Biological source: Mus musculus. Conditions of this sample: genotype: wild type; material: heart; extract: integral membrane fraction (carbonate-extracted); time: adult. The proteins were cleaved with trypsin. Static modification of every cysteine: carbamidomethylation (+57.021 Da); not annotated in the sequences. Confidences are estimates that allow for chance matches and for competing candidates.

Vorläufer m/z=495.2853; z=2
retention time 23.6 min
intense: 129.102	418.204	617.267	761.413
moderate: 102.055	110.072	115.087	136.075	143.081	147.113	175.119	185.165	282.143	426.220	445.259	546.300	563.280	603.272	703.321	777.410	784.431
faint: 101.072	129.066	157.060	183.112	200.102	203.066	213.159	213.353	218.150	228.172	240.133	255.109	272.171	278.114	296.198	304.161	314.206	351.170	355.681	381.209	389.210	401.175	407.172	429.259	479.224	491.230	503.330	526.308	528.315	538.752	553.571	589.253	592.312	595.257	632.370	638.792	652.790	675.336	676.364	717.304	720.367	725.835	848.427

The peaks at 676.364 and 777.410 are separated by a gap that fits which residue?
Here the gap is 101.046, a match for threonine (T) with its residue mass of 101.048.

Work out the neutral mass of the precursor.
Multiplying (m/z − 1.00728) by 2 gives a neutral mass of 988.556 Da.

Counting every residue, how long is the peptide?
8 residues.

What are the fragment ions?
110.072	imm. H
175.119	y1
185.165	a2
213.159	b2
282.143	y4²⁺
296.198	b3-H2O
314.206	b3
389.210	y6²⁺
426.220	y3
563.280	y4
676.364	y5
777.410	y6

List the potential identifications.
VLTLHHNR
Estimated confidence: probable
Likely also present: AAGAQIQGM(+15.99)K [z=2] - b2 143.081, y1 147.113, b3 200.102, y3 351.170, y5 592.312, y6 720.367, y8 848.427